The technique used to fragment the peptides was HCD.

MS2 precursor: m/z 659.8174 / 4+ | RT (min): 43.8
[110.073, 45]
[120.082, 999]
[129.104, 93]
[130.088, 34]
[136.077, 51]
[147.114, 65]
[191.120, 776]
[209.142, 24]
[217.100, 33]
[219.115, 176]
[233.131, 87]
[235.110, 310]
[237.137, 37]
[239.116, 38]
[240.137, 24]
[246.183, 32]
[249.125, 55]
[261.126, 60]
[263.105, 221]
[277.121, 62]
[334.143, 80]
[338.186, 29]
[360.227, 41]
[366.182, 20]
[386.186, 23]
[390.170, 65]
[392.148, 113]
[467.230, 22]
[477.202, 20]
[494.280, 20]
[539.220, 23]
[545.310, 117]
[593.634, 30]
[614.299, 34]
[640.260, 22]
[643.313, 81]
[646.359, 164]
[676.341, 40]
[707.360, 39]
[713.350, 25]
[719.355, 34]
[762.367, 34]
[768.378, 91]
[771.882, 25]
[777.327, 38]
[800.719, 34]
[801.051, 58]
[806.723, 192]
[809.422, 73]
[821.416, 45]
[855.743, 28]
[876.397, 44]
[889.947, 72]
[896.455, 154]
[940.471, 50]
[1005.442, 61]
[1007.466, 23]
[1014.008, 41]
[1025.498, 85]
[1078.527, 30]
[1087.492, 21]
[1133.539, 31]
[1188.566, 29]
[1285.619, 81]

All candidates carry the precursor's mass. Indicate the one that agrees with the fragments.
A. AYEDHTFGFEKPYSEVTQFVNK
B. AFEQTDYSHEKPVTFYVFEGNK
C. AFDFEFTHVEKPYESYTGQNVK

The answer is C. How many b and y ions does each candidate match? 5 for A, 5 for B and 26 for C.

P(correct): 0.99
Identified fragments: 147.114 y1 | 246.183 y2 | 360.227 y3 | 545.310 y5 | 646.359 y6 | 809.422 y7 | 896.455 y8 | 1025.498 y9 | 1188.566 y10 | 1285.619 y11 | 643.313 y11 2+ | 707.360 y12 2+ | 771.882 y13 2+ | 821.416 y14 2+ | 889.947 y15 2+ | 593.634 y15 3+ | 940.471 y16 2+ | 1014.008 y17 2+ | 676.341 y17 3+ | 1078.527 y18 2+ | 719.355 y18 3+ | 768.378 y19 3+ | 806.723 y20 3+ | 855.743 y21 3+ | 219.115 b2 | 334.143 b3 | 129.104 y1-H2O | 130.088 y1-NH3 | 191.120 a2 | 209.142 internal-HV-CO | 233.131 internal-PY-CO | 235.110 internal-FD-CO | 237.137 internal-HV | 239.116 internal-TH | 249.125 internal-FT | 261.126 internal-PY | 263.105 internal-FD | 277.121 internal-FE | 338.186 internal-THV | 366.182 internal-HVE | 386.186 internal-FTH | 390.170 internal-PYE | 392.148 internal-DFE | 467.230 internal-THVE | 477.202 internal-PYES | 494.280 internal-HVEK | 539.220 internal-FDFE | 110.073 Imm-H | 120.082 Imm-F | 136.077 Imm-Y